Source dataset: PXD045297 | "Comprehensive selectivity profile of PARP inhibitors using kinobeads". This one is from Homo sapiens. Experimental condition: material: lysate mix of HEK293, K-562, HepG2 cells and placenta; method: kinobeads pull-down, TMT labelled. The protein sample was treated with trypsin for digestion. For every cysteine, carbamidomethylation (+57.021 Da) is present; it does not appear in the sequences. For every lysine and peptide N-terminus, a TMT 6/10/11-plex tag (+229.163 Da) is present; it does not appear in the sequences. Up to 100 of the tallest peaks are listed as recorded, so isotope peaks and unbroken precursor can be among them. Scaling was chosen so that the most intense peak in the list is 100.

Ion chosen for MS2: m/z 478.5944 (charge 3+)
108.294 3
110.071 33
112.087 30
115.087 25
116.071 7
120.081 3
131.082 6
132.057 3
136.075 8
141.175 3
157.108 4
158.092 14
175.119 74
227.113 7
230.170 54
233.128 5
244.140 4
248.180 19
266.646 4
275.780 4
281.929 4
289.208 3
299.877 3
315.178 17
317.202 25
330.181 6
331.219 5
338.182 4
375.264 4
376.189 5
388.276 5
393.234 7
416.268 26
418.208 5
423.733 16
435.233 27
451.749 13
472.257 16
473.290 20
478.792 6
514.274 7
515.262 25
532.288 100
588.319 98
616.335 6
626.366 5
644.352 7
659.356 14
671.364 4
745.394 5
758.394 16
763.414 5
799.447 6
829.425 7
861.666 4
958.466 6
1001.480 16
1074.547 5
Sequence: SVGDASRPPYR (0.99)
Modifications: only the fixed ones
Molecular formula: C59[13C]4H101N18[15N]O19
Error: -0.8 ppm
Share of listed intensity explained: 74%
Bond coverage: 9 of 10
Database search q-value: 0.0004
From protein: Breakpoint cluster region protein (BCR, P11274)
Residues: 222-232
Organism: Homo sapiens
Fragment ions:
| m/z | ion |
|---|---|
| 112.087 | immonium R-NH3 |
| 136.075 | immonium Y |
| 157.108 | y1-H2O |
| 158.092 | y1-NH3 |
| 175.119 | y1 |
| 230.170 | tag ion |
| 244.140 | internal-SR |
| 266.646 | y4^2 |
| 289.208 | a1 |
| 315.178 | internal-ASR |
| 317.202 | b1 |
| 338.182 | y2 |
| 388.276 | a2 |
| 416.268 | b2 |
| 418.208 | y3-NH3 |
| 423.733 | y7^2 |
| 435.233 | y3 |
| 451.749 | b7^2 |
| 473.290 | b3 |
| 514.274 | y4-H2O |
| 515.262 | y4-NH3 |
| 532.288 | y4 |
| 588.319 | b4 |
| 659.356 | b5 |
| 671.364 | y5-NH3 |
| 758.394 | y6-NH3 |
| 829.425 | y7-NH3 |
| 1001.480 | y9-NH3 |